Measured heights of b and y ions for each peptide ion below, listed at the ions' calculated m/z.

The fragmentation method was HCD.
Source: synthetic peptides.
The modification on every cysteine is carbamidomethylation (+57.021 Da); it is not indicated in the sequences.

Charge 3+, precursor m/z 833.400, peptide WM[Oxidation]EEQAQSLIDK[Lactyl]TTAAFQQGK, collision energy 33
  (147.1128, 0.03) y1
  (204.1343, 0.05) y2
  (332.1928, 0.07) y3
  (334.1220, 0.04) b2
  (460.2514, 0.05) y4
  (463.1646, 0.03) b3
  (476.2484, 0.01) y9 2+
  (592.2072, 0.03) b4
  (607.3198, 0.11) y5
  (633.8199, 0.14) y11 2+
  (678.3569, 0.10) y6
  (690.3619, 0.04) y12 2+
  (720.2657, 0.05) b5
  (749.3940, 0.12) y7
  (791.3029, 0.05) b6
  (850.4418, 0.15) y8
  (919.3615, 0.03) b7
  (951.4894, 0.15) y9
  (1006.3935, 0.03) b8
  (1119.4775, 0.03) b9
  (1151.6055, 0.05) y10
  (1232.5616, 0.02) b10
  (1266.6324, 1.00) y11
  (1347.5885, 0.02) b11
  (1379.7166, 0.06) y12

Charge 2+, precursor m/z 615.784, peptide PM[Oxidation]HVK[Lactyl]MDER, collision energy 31
  (175.1190, 0.30) y1
  (241.1150, 0.03) b4 2+
  (245.0954, 0.20) b2
  (304.1616, 1.00) y2
  (382.1544, 0.11) b3
  (419.1885, 0.04) y3
  (481.2228, 0.07) b4
  (493.7398, 0.42) y7 2+
  (550.2289, 0.07) y4
  (567.2575, 0.16) y8 2+
  (681.3389, 0.05) b5
  (750.3451, 0.28) y5
  (849.4135, 0.19) y6
  (927.4063, 0.13) b7
  (986.4724, 0.41) y7
  (1056.4489, 0.01) b8
  (1133.5078, 0.03) y8

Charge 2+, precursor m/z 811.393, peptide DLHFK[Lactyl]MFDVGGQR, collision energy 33
  (175.1190, 1.00) y1
  (229.1183, 0.10) b2
  (303.1775, 0.05) y2
  (360.1990, 0.03) y3
  (366.1772, 0.77) b3
  (417.2205, 0.18) y4
  (513.2456, 0.17) b4
  (516.2889, 0.45) y5
  (631.3158, 0.15) y6
  (660.3081, 0.09) b11 2+
  (697.3377, 0.31) y11 2+
  (713.3617, 0.20) b5
  (753.8798, 0.05) y12 2+
  (778.3842, 0.37) y7
  (844.4022, 0.09) b6
  (909.4247, 0.46) y8
  (1106.4976, 0.06) b8
  (1109.5408, 0.62) y9
  (1256.6093, 0.87) y10

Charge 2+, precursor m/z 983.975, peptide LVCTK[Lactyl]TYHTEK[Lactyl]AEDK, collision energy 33
  (147.1128, 0.32) y1
  (213.1598, 0.57) b2
  (262.1397, 0.96) y2
  (391.1823, 0.35) y3
  (462.2195, 0.44) y4
  (647.3015, 0.19) y10 2+
  (662.3356, 0.50) y5
  (747.3596, 0.20) y11 2+
  (791.3781, 0.24) y6
  (797.8834, 0.30) y12 2+
  (892.4258, 0.92) y7
  (1029.4847, 0.88) y8
  (1192.5481, 0.76) y9
  (1293.5957, 1.00) y10
  (1493.7118, 0.27) y11
  (1594.7595, 0.33) y12

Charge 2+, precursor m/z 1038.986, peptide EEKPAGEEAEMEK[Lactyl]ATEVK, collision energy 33
  (147.1128, 0.35) y1
  (246.1812, 0.47) y2
  (259.0925, 0.22) b2
  (375.2238, 0.13) y3
  (387.1874, 0.11) b3
  (476.2715, 0.35) y4
  (484.2402, 0.11) b4
  (547.3086, 0.38) y5
  (747.4247, 0.32) y6
  (845.8956, 0.36) y15 2+
  (876.4673, 0.20) y7
  (909.9431, 0.31) y16 2+
  (1007.5078, 0.25) y8
  (1136.5504, 0.21) y9
  (1207.5875, 0.35) y10
  (1330.5468, 0.11) b12
  (1336.6301, 0.22) y11
  (1522.6941, 0.38) y13
  (1593.7312, 0.17) y14
  (1690.7841, 1.00) y15

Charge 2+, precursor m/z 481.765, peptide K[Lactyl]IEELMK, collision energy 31
  (147.1128, 0.50) y1
  (278.1533, 0.34) y2
  (286.6499, 0.01) b4 2+
  (314.2074, 0.16) b2
  (391.2374, 0.16) y3
  (443.2500, 0.09) b3
  (520.2800, 0.15) y4
  (572.2926, 0.14) b4
  (649.3225, 1.00) y5
  (685.3767, 0.06) b5
  (762.4066, 0.38) y6
  (816.4172, 0.02) b6